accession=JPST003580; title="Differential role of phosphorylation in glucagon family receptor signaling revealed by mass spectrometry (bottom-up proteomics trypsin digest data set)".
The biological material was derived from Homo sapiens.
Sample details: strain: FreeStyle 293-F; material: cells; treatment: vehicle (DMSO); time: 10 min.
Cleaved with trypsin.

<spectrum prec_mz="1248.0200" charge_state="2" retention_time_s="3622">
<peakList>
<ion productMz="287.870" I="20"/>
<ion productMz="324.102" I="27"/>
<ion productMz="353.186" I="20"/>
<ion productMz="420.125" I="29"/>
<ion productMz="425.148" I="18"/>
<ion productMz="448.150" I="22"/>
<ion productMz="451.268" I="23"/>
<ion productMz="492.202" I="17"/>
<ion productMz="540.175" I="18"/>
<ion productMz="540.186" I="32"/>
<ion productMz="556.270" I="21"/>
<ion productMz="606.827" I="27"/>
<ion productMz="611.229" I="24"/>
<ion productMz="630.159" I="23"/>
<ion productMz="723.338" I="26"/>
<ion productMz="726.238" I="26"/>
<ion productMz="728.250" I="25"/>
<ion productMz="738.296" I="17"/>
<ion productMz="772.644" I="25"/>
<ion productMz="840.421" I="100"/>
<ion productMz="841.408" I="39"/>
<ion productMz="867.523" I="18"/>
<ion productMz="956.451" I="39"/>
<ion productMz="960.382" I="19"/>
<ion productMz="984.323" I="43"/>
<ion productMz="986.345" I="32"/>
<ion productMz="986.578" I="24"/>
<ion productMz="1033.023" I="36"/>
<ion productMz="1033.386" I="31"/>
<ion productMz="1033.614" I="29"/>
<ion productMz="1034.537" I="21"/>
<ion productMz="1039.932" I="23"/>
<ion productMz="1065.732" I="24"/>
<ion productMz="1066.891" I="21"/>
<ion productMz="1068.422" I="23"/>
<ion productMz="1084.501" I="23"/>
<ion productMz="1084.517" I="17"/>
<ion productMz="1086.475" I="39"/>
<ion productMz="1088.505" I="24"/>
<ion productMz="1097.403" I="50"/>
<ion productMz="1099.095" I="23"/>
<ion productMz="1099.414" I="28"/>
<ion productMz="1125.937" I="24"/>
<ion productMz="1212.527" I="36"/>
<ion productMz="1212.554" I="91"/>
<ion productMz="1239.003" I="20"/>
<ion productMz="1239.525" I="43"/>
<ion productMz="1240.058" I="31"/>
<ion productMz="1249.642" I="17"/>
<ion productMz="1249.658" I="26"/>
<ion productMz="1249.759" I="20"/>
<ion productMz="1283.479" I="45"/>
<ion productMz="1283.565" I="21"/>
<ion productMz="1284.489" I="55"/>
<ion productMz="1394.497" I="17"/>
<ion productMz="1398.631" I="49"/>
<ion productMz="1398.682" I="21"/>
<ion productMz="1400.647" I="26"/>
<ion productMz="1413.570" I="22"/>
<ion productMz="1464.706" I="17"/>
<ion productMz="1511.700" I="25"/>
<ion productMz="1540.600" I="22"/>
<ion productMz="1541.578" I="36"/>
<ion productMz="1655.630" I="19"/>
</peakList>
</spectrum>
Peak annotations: 451.268 is y3 +YIR | 840.421 is y6 +PYE | 1084.501 is y8 +ED | 1212.554 is y9 +Q | 1398.631 is y10 +W | 1511.700 is y11 +L | 1086.475 is y17++ | 324.102 is b2 +C[Carbamidomethyl]Y | 425.148 is b3 +T | 540.175 is b4 +D | 726.238 is b6 +AD | 984.323 is b8 +EE | 1097.403 is b9 +L | 1283.479 is b10 +W | 1540.600 is b12 +QE | 1655.630 is b13 +D | 1394.497 is b11-NH3 | 1239.003 is precursor-H2O++ | 1239.525 is precursor-NH3++ | 1284.489 is b10 M+1
Candidate sequences:
1. C[Carbamidomethyl]YTDADEELWQEDPYEYIR	99%
Modified residues: carbamidomethylation on C1 | Molecular formula: C110H151N25O40S | Calculated monoisotopic mass: 2494.0271 Da | Precursor mass error: -0.7 ppm | Share of listed intensity explained: 41% | Source protein: Importin-7 (IPO7, O95373) | Protein's organism: Homo sapiens | Observed mass: 2494.025 Da | Residues whose order the peaks leave open: C1-Y2, A5-D6, P14-E16, Y17-R19